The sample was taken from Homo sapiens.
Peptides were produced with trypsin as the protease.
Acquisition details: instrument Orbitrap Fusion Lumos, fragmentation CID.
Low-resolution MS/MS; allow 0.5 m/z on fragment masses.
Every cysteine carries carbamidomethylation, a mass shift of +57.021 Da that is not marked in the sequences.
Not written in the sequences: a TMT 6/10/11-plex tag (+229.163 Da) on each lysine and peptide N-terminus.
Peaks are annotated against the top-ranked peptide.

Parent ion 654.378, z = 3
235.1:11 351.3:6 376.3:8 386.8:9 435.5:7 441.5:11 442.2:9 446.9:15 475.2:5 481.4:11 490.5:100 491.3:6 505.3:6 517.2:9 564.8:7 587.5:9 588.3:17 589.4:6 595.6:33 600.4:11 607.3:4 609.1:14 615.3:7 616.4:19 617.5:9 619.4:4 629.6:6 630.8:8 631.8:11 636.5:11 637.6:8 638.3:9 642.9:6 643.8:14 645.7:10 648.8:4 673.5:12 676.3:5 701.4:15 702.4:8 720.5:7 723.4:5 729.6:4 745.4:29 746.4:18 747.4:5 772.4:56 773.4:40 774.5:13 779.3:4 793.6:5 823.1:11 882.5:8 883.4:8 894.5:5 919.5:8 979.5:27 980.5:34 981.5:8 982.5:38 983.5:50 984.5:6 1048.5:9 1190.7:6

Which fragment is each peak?
517.2 y4, 616.4 y5 +V, 745.4 y6 +E, 882.5 y7 +H, 441.5 y7++, 979.5 y8 +P, 490.5 y8++, 595.6 y10++ +PL, 630.8 y11++ +A, 588.3 b3 +PNF, 701.4 b4 +L, 772.4 b5 +A, 386.8 b5++, 982.5 b7 +PL, 609.1 b9++ +PH, 673.5 b10++ +E, 723.4 b11++ +V, 481.4 y8-H2O++, 589.4 b3 isotope, 617.5 y5 isotope, 702.4 b4 isotope, 746.4 y6 isotope

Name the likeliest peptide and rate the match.
PNFLAPLPHEVTQLR (confident, 99%)

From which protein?
SH3 and PX domain-containing protein 2B (SH3PXD2B, A1X283), residues 434 to 448.

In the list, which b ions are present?
b3, b4, b5, b7, b9, b10 and b11.